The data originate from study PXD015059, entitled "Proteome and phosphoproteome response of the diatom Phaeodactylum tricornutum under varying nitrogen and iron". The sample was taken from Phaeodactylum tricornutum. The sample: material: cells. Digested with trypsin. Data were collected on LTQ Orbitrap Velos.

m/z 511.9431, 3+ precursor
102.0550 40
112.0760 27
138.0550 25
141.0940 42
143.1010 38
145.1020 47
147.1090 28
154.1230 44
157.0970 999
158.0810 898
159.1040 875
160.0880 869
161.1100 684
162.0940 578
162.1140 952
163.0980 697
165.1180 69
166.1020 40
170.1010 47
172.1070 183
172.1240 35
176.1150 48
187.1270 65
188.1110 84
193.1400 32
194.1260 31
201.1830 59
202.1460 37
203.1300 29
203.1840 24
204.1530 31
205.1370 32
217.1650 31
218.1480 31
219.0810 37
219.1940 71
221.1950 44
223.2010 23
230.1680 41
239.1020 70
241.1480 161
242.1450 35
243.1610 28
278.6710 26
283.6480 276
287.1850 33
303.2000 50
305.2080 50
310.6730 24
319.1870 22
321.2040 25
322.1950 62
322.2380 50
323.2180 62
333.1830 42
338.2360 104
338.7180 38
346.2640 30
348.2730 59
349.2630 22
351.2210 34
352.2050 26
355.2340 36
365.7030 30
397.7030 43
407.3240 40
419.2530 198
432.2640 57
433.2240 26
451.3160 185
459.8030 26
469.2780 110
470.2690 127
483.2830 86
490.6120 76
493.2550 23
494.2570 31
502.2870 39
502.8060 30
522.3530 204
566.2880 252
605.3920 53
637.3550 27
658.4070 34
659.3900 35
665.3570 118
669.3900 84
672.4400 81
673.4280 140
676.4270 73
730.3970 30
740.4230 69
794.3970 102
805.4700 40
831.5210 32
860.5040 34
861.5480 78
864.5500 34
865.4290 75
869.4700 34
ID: (+304.21)-NM(+15.99)VEAM(+15.99)AK(+304.21) (fairly confident, 90%)
Chemical formula: C50[13C]14H112N16[15N]2O20S2
Monoisotopic mass: 1532.8152 Da
Mass error: -5.0 ppm
Matched intensity: 14%
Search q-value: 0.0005
From protein: Phosphomannomutase (PTTT1_LOCUS18831, A0A8J9SUG9)
Organism: Phaeodactylum tricornutum
Neutral mass: 1532.807 Da
Order taken from the database: none
Peak assignments: immonium E 102.0550; b1 419.2530; y1 451.3160; prec-CH4SO+++ 490.6120; b2-CH4SO 502.2870; y2 522.3530; b2 566.2880; y3-CH4SO 605.3920; a3 637.3550; b3 665.3570; y3 669.3900; y4-CH4SO 676.4270; b4-CH4SO 730.3970; y4 740.4230; b4 794.3970; y5-CH4SO 805.4700; b5 865.4290; y5 869.4700